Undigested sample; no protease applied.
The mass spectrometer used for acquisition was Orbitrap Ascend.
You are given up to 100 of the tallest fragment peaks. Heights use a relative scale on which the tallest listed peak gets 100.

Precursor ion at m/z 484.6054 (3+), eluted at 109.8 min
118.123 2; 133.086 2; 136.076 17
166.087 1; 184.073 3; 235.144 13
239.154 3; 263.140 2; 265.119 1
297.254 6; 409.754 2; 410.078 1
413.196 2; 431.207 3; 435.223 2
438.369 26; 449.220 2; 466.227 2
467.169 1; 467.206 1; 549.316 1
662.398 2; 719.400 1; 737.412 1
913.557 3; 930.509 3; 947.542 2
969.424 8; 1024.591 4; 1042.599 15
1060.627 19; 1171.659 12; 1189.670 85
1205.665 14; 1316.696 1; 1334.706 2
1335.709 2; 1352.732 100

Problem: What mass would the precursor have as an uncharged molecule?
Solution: With 1.00728 as the proton mass, (m/z − 1.00728) × 3 = 1450.794 Da.

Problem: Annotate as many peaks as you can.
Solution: 166.087 is y1 | 549.316 is y4 | 662.398 is y5 | 409.754 is y6²⁺ | 947.542 is y7 | 1060.627 is y8 | 1189.670 is y9 | 1352.732 is y10 | 263.140 is b2 | 930.509 is y7-NH3 | 1171.659 is y9-H2O | 1335.709 is y10-NH3 | 235.144 is a2 | 136.076 is imm(Y)

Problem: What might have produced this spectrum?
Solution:
1) VYELERILNRF | firm, 99%

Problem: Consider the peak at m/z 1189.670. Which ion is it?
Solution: What appears at m/z 1189.670 is y9, namely the last 9 residues (ELERILNRF), charge 1+.

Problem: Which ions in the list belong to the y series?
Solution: y1, y4, y5, y6, y7, y8, y9 and y10.

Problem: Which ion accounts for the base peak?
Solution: What appears at m/z 1352.732 is y10, namely the last 10 residues (YELERILNRF), charge 1+.